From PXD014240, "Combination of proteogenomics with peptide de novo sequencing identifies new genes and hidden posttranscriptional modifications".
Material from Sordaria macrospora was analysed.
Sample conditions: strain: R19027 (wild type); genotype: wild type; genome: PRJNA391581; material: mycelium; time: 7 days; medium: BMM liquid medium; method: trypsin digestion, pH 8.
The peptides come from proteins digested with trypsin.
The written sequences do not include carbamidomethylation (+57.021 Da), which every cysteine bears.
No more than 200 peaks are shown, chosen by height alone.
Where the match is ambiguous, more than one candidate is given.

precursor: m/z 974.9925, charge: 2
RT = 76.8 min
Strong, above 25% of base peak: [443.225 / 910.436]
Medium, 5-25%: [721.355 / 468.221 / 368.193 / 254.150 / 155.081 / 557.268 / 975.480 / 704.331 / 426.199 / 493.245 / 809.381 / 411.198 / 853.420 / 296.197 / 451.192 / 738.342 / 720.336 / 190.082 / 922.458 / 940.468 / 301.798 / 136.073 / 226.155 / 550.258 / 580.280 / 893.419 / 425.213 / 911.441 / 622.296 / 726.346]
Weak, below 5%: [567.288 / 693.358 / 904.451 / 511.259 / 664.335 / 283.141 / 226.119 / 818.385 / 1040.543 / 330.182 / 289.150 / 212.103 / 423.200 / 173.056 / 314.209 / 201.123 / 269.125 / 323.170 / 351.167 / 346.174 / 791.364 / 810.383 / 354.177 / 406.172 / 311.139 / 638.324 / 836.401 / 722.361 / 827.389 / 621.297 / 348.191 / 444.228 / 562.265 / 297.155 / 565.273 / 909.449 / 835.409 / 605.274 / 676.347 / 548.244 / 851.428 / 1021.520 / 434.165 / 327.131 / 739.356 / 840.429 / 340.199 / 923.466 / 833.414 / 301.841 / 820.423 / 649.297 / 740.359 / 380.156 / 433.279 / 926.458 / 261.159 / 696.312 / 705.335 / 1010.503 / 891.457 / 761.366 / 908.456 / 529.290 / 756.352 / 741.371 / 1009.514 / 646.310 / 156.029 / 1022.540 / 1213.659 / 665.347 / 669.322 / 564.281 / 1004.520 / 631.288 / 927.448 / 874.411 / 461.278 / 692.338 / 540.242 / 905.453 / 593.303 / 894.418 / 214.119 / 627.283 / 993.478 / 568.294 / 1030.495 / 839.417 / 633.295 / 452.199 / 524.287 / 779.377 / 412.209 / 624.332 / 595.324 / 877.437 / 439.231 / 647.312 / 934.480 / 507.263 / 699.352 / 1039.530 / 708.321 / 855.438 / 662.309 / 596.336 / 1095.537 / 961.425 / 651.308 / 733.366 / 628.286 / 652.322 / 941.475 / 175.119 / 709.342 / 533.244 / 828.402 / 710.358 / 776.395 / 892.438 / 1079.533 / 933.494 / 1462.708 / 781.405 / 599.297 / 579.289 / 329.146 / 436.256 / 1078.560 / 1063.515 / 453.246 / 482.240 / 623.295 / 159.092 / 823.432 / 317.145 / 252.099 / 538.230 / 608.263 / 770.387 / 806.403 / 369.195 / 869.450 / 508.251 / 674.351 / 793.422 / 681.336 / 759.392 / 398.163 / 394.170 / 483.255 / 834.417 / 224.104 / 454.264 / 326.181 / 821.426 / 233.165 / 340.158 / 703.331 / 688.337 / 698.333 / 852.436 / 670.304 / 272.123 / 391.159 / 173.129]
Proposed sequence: LSIFYSSAAVGPQANPGVNG - confident, 99%
PTMs: none; Chemical formula: C87H133N23O28; Theoretical neutral mass: 1947.9690 Da; Explained intensity: 52%; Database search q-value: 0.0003; Protein's organism: Sordaria macrospora; Observed mass: 1947.970 Da; Peptide ends: one end was not made by the enzyme; Order taken from the database: L1-S2, S6-A8, Q13-A14, N19-G20
Labelled peaks: immonium Y (136.073); internal GP (155.081); y2-NH3 (173.056); a2 (173.129); y2 (190.082); b2 (201.123); internal NP (212.103); internal VN (214.119); internal PQ (226.119); internal IF-CO (233.165); internal VGP (254.150); internal IF (261.159); internal NPG (269.125); y3-NH3 (272.123); internal GPQ (283.141); y3 (289.150); b3-H2O (296.197); internal PQA (297.155); internal FY (311.139); b3 (314.209); internal SSAA (317.145); y4-NH3 (329.146); internal SIF-H2O (330.182); y4 (346.174); internal SIF (348.191); internal GPQA (354.177); internal NPGV (368.193); internal NPGV 13C (369.195); internal PQAN (411.198); y5-NH3 (426.199); a4 (433.279); y5 (443.225); y5 13C (444.228); b4 (461.278); internal PQANP (508.251); internal SIFY (511.259); y6-NH3 (540.242); y6 (557.268); internal PQANPG (565.273); b5 (624.332); b6-H2O (693.358); y8 (756.352); y9-NH3 (836.401); b8-H2O (851.428); b8-H2O 13C (852.436); y9 (853.420); b8 (869.450); y10-NH3 (893.419); y10-NH3 13C (894.418); y10 (910.436); y10 13C (911.441); b9-H2O (922.458); b9-H2O 13C (923.466); b9 (940.468); b9 13C (941.475); y11 (1009.514); b10-H2O (1021.520); b10 (1039.530); y12-NH3 (1063.515); b11-H2O (1078.560)